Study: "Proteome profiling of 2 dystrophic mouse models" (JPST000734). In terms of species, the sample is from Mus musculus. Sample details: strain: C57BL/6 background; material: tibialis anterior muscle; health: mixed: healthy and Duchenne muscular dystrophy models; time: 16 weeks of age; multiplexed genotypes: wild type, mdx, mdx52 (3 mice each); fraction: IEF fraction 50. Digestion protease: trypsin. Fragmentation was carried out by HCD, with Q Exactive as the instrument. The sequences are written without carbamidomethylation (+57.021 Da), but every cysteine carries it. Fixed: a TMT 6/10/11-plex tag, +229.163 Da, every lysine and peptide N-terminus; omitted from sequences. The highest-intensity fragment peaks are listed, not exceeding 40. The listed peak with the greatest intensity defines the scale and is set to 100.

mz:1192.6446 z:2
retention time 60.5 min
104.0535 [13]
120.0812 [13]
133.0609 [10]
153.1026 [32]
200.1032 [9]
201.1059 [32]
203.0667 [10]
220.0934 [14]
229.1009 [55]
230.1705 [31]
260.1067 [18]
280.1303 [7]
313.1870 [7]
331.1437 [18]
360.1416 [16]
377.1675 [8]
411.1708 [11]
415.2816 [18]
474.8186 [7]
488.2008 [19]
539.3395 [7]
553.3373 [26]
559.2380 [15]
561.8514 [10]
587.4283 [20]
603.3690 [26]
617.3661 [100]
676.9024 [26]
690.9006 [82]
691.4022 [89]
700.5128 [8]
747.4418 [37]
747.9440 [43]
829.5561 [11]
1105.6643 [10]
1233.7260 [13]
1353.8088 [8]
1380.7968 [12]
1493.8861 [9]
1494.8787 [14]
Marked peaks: b8++ 13C 747.94, b8++ 747.44, cleaved tag 230.17, b1+ 587.43, b8+ 13C 1494.88, y2+ 220.09, M immonium 104.05, F immonium 120.08, b6+ 1233.73, b7+ 1380.80, b3+ 829.56, b5+ 1105.66, y2-NH3+ 203.07, y1+ 133.06, b8+ 1493.89, b2+ 700.51
Rank 1: KIEFEQFLPMMQAISN
Estimated confidence: 0.99
Alternative assignments: none found
Mods: only the fixed ones; Molecular formula: C103[13C]8H176N22[15N]2O29S2; Mass error: +2.6 ppm; Backbone bonds with an ion: 9 of 15; Protein: Myosin light chain 1/3, skeletal muscle isoform (Myl1, P05977); Location: 101-116; Taxon: Mus musculus; Neutral mass: 2383.275 Da; Termini: one end was not made by the enzyme; Order not shown by the fragments: F4-E5, P9-I14